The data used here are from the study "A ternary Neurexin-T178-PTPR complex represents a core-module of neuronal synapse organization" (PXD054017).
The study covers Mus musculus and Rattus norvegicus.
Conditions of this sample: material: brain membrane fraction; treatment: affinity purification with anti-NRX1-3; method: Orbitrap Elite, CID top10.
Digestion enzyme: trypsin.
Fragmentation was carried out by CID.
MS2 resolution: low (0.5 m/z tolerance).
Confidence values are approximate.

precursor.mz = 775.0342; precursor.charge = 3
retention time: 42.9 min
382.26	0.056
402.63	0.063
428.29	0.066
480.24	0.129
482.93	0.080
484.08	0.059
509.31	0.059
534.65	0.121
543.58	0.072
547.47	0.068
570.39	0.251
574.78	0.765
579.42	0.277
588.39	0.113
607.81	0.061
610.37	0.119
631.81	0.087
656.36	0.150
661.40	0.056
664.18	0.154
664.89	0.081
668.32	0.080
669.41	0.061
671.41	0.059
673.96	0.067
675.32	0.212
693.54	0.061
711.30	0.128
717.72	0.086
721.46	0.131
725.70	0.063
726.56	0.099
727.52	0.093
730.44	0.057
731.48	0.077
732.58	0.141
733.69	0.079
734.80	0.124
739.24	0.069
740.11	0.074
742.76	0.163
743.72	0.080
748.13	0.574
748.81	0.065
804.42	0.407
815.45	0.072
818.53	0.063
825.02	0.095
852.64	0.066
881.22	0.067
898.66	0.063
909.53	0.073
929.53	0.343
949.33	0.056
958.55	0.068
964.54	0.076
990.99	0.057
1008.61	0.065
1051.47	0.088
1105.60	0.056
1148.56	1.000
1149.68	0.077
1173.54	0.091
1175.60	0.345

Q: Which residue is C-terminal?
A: Arginine (R)

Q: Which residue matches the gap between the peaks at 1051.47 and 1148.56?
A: Spacing 97.09 -> proline (P), residue mass 97.05.

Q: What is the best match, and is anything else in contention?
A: RLNYQTPGSSAPSC[+57.0215]PNISSMR
Est. probability: 99%

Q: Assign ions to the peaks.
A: y4 (480.24), y7 (804.42), y8 (964.54), y9 (1051.47), y10 (1148.56), y10^2 (574.78), y11^2 (610.37), y16^2 (825.02), b5 (675.32), b9^2 (509.31), b11 (1175.60), b11^2 (588.39), b11-H2O^2 (579.42), y10 isotope (1149.68)

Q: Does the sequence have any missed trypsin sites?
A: Missed after R1; count 1.

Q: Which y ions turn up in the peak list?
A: y4, y7, y8, y9, y10, y11 and y16.

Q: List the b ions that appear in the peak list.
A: b5, b9 and b11.